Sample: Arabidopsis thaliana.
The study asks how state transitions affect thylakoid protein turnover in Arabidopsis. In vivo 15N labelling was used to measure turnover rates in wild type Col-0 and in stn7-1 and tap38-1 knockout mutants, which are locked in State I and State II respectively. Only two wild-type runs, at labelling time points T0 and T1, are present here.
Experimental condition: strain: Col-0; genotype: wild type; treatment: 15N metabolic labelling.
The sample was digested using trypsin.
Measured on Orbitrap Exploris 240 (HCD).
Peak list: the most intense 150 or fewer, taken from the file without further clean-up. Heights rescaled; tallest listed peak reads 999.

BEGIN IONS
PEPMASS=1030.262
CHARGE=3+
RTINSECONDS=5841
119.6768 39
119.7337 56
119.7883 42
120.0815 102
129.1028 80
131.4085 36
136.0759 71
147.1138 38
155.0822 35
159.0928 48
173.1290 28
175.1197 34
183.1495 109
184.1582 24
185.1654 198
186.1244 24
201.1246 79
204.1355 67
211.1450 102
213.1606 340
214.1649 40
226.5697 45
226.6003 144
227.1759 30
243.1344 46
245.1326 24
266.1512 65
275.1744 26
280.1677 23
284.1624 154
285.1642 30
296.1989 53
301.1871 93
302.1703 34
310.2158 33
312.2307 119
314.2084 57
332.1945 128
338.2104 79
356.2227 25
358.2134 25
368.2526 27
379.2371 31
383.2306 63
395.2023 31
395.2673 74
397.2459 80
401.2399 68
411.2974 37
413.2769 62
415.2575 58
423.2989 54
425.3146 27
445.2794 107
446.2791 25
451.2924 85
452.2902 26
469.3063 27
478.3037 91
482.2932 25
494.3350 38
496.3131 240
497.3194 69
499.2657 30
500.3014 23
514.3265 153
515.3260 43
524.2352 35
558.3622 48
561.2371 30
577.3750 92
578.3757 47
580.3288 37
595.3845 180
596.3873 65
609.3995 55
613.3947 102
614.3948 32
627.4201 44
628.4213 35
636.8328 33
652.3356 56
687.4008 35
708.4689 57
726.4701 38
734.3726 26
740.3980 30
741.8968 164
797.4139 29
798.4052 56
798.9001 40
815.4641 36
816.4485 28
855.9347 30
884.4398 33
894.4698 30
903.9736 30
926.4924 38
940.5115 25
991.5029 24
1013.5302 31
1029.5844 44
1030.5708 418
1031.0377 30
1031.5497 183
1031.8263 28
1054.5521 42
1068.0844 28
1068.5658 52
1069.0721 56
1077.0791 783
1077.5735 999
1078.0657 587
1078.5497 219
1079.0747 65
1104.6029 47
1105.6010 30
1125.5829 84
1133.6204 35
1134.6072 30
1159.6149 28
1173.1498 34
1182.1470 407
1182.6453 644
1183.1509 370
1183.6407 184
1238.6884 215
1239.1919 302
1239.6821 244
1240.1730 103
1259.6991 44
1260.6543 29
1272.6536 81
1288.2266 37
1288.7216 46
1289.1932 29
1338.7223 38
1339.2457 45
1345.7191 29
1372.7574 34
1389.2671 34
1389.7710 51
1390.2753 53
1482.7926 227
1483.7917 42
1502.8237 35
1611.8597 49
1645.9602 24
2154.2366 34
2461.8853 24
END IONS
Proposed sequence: VLVTTVIPLPPAEEKELTETLQEIIGAGK (high, 99%)
Chemical formula: C140H238N32O45; Calculated monoisotopic mass: 3087.7319 Da; Cleavages seen: 18 of 28; Measured neutral mass: 3087.764 Da
Peak assignments: 147.1138 y1, 204.1355 y2, 275.1744 y3, 332.1945 y4, 445.2794 y5, 558.3622 y6, 687.4008 y7, 815.4641 y8, 1259.6991 y12, 1372.7574 y13, 1077.0791 y20^2, 1133.6204 y21^2, 1182.1470 y22^2, 1238.6884 y23^2, 1288.2266 y24^2, 1389.2671 y26^2, 213.1606 b2, 312.2307 b3, 413.2769 b4, 514.3265 b5, 613.3947 b6, 726.4701 b7, 129.1028 y1-H2O, 186.1244 y2-H2O, 1068.0844 y20-H2O^2, 1068.5658 y20-NH3^2, 1173.1498 y22-H2O^2, 395.2673 b4-H2O, 496.3131 b5-H2O, 595.3845 b6-H2O, 708.4689 b7-H2O, 185.1654 a2, 173.1290 internal VT-CO, 183.1495 internal IP-CO, 201.1246 internal VT, 211.1450 internal IP, 227.1759 internal II, 243.1344 internal EL, 266.1512 internal PPA, 284.1624 internal VTT-H2O, 296.1989 internal LVT-H2O, 302.1703 internal VTT, 310.2158 internal VIP, 314.2084 internal LVT, 338.2104 internal EII-H2O, 356.2227 internal EII, 379.2371 internal LPPA, 401.2399 internal VTTV, 415.2575 internal LVTT, 423.2989 internal VIPL, 524.2352 internal PPAEE, 652.3356 internal PPAEEK, 214.1649 b2+i, 285.1642 internal VTT-H2O+i, 446.2791 y5+i, 497.3194 b5-H2O+i, 515.3260 b5+i, 596.3873 b6-H2O+i, 614.3948 b6+i, 1069.0721 y20-NH3^2+i, 1077.5735 y20^2+i, 1078.0657 y20^2+2i, 1182.6453 y22^2+i, 1183.1509 y22^2+2i, 1239.1919 y23^2+i, 1288.7216 y24^2+i, 1389.7710 y26^2+i, 1390.2753 y26^2+2i